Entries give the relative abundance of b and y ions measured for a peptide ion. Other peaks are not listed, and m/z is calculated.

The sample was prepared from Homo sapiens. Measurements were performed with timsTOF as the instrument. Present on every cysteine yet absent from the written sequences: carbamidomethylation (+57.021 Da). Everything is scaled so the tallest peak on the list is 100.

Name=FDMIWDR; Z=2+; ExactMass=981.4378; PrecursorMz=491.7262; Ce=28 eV
# m/z,intensidad,asignación
263.103,20,b2
290.146,38,y2
394.143,26,b3
476.225,47,y3
507.227,13,b4
589.309,29,y4
693.307,11,b5
720.350,100,y5
835.377,63,y6

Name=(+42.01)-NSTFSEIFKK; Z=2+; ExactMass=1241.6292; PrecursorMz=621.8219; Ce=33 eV
# m/z,intensidad,asignación
275.208,100,y2
345.140,72,b3
422.276,92,y3
535.360,77,y4
579.241,59,b5
664.403,88,y5
708.284,47,b6
751.435,50,y6
898.503,68,y7
999.551,50,y8
1086.583,50,y9
1096.531,56,b9

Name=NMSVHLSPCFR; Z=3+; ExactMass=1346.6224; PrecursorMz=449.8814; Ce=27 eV
# m/z,intensidad,asignación
246.091,4,b2
290.139,8,y4^2+
322.187,12,y2
333.123,4,b3
333.655,10,y5^2+
390.197,4,y6^2+
458.727,30,y7^2+
482.218,42,y3
508.261,10,y8^2+
551.777,21,y9^2+
569.250,6,b5
579.271,100,y4
587.263,1,b10^2+
617.297,15,y10^2+
666.303,100,y5
682.334,3,b6
769.366,3,b7
779.387,62,y6
916.446,15,y7
1015.514,4,y8
1102.546,3,y9

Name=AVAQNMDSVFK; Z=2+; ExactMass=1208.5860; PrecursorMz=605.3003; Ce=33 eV
# m/z,intensidad,asignación
294.181,10,y2
393.250,25,y3
480.282,21,y4
484.251,23,b5
595.309,17,y5
615.292,22,b6
726.349,51,y6
840.392,40,y7
968.451,33,y8
1039.488,100,y9
1138.556,8,y10

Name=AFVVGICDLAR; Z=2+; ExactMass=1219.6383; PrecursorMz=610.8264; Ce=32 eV
# m/z,intensidad,asignación
219.113,37,b2
318.181,56,b3
359.240,67,y3
417.250,15,b4
474.267,38,y4
474.271,52,b5
587.355,21,b6
634.298,39,y5
747.382,46,y6
747.386,45,b7
804.403,88,y7
903.472,100,y8
1002.540,19,y9